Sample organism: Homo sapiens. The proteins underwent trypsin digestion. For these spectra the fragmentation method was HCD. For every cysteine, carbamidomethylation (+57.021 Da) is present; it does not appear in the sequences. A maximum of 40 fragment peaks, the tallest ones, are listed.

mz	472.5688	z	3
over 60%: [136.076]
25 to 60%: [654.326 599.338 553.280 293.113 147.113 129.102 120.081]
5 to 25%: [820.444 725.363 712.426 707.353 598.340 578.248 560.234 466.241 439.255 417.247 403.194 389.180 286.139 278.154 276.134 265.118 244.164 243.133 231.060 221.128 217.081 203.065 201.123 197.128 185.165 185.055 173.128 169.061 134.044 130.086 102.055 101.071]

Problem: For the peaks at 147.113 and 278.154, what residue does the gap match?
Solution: The peaks are 131.041 apart, matching methionine (M) with residue mass 131.040.

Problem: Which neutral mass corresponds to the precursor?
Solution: The neutral mass is 1414.685 Da, from (m/z − 1.00728) × 3.

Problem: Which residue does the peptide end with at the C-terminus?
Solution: Lysine (K)

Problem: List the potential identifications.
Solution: EGVYELATFQMK
Assignment confidence: firm, 99%
Close rivals: none

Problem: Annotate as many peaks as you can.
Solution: 101.071 [imm Q], 102.055 [a1], 120.081 [imm F], 129.102 [y1-H2O], 130.086 [y1-NH3], 136.076 [imm Y], 147.113 [y1], 169.061 [b2-H2O], 243.133 [EL internal], 265.118 [YE-CO internal], 276.134 [FQ internal], 278.154 [y2], 286.139 [b3], 293.113 [YE internal], 389.180 [y3-NH3], 553.280 [y4], 560.234 [b5-H2O], 578.248 [b5], 654.326 [y5], 707.353 [y6-H2O], 725.363 [y6], 820.444 [y7-H2O]

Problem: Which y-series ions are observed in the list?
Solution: y1, y2, y4, y5 and y6.

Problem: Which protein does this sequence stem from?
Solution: Protein NipSnap homolog 3A (NIPSNAP3A, Q9UFN0), residues 143 to 154.

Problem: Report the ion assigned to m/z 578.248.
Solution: m/z 578.248 is labelled b5, which refers to the first 5 residues (EGVYE), charge 1+.